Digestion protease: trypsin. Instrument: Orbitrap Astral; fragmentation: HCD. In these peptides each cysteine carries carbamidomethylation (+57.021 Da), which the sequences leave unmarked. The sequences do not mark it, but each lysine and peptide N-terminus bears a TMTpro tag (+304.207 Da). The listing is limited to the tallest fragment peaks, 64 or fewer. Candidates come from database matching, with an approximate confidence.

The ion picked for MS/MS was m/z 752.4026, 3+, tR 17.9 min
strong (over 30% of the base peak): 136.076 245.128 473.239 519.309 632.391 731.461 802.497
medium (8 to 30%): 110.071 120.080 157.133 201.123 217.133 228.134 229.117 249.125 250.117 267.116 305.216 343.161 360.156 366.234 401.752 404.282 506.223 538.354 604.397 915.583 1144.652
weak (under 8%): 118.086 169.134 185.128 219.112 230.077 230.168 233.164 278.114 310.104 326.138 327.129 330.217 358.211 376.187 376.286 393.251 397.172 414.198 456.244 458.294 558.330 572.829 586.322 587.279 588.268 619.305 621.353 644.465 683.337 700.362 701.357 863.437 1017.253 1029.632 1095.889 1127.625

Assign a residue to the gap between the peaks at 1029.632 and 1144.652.
Delta = 115.020; match: aspartate (D) (residue mass 115.027).

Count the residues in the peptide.
The peptide is 17 residues long.

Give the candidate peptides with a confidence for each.
VDIVAINDPFIDLNYMV
Probability correct: 99%

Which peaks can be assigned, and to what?
m/z 632.391: b3
m/z 136.076: immonium Y
m/z 731.461: b4
m/z 519.309: b2
m/z 802.497: b5
m/z 473.239: int DPFI
m/z 245.128: int PF
m/z 217.133: int PF-CO
m/z 1144.652: b8
m/z 343.161: int IND
m/z 249.125: y2
m/z 120.080: immonium F
m/z 915.583: b6
m/z 404.282: b1
m/z 201.123: int DI-CO
m/z 305.216: cleaved tag
m/z 360.156: int DPF
m/z 604.397: a3
m/z 229.117: int DI
m/z 157.133: int AI-CO
m/z 228.134: int IN
m/z 250.117: int NY-CO
m/z 506.223: int DLNY
m/z 278.114: int NY
m/z 700.362: int PFIDLN
m/z 358.211: int PFI
m/z 185.128: int AI
m/z 1029.632: b7
m/z 376.286: a1
m/z 414.198: int AIND
m/z 230.077: int ND
m/z 456.244: int IDLN
m/z 1127.625: b8-NH3
m/z 327.129: int NDP
m/z 118.086: y1
m/z 376.187: int FID
m/z 586.322: int PFIDL

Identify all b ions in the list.
b1, b2, b3, b4, b5, b6, b7 and b8.

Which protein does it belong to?
Glyceraldehyde-3-phosphate dehydrogenase (GAPDH, P04406), residues 28 to 44.

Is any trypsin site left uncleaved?
None were missed.